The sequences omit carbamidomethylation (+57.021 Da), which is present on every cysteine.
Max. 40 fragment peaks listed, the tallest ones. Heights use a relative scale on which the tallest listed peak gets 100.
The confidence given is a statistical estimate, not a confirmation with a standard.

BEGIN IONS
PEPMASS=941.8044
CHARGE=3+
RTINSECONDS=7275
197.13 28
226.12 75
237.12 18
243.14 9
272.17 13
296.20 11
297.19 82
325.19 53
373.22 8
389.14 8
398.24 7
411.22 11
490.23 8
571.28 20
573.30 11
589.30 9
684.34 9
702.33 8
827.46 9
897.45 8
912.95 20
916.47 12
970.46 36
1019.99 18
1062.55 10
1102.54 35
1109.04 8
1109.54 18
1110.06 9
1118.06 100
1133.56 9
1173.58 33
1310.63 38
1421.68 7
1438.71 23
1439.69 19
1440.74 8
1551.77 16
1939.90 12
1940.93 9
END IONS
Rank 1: YTPAGVPVVN(deam)CILQHAGETLEAETPR (99%)
Modified residues: deamidation on N10; Explained intensity: 78%; Bond coverage: 15 of 25; From protein: Replication restart protein PriB (priB, Q1LLW9); Residues: 18-43; Organism: Cupriavidus metallidurans
Peak identities: 1118.06: y20^2, 226.12: PAG internal, 325.19: PAGV internal, 1310.63: y12, 970.46: y17^2, 1102.54: y10, 1173.58: y11, 197.13: VP internal, 1438.71: y13, 571.28: b6-H2O, 912.95: y16^2, 1109.54: y20-NH3^2, 237.12: a2, 1019.99: y18^2, 1551.77: y14, 272.17: y2, 916.47: y8, 1939.90: y17, 411.22: PVVN(deam) internal, 296.20: VPV internal, 573.30: y5, 589.30: b6, 684.34: y6-H2O, 1109.04: y20-H2O^2, 373.22: y3, 702.33: y6, 490.23: b5, 1421.68: y13-NH3

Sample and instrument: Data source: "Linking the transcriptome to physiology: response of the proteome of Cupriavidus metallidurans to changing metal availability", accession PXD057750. Organism of origin: Cupriavidus metallidurans CH34. Recorded for this sample: medium: Tris-buffered mineral salt medium with sodium gluconate. The digesting enzyme was trypsin. Instrument used: Orbitrap Exploris 480. Fragmentation used: HCD.